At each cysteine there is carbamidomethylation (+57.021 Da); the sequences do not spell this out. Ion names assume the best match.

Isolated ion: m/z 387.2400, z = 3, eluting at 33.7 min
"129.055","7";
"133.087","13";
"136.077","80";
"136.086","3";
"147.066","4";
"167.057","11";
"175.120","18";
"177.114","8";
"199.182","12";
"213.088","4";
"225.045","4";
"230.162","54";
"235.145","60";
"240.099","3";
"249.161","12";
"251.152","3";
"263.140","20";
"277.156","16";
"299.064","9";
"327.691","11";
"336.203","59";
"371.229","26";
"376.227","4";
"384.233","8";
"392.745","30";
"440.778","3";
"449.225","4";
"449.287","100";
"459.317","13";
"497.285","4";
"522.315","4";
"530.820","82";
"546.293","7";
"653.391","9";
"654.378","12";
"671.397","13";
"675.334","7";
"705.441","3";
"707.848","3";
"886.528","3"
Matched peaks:
175.120	y_1 +R
459.317	y_3 +KR
230.162	y_3²⁺
671.397	y_5 +PD
336.203	y_5²⁺
392.745	y_6²⁺ +L
449.287	y_7²⁺ +L
530.820	y_8²⁺ +Y
263.140	b_2 +VY
376.227	b_3 +L
653.391	y_5-H2O
654.378	y_5-NH3
327.691	y_5-NH3²⁺
384.233	y_6-NH3²⁺
440.778	y_7-NH3²⁺
235.145	a_2
213.088	int(PD)
249.161	int(YL-CO)
277.156	int(YL)
497.285	int(PDKR)
136.077	imm. Y
Suggested sequence: VYLLPDKRR (0.99)
Molecular formula: C53H90N16O13; Error: +9.3 ppm; Bonds covered: 6 of 8; Organism: Homo sapiens; Neutral mass: 1158.698 Da

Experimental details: Organism: Homo sapiens. The enzyme used for digestion was trypsin. The experiment used HCD for fragmentation.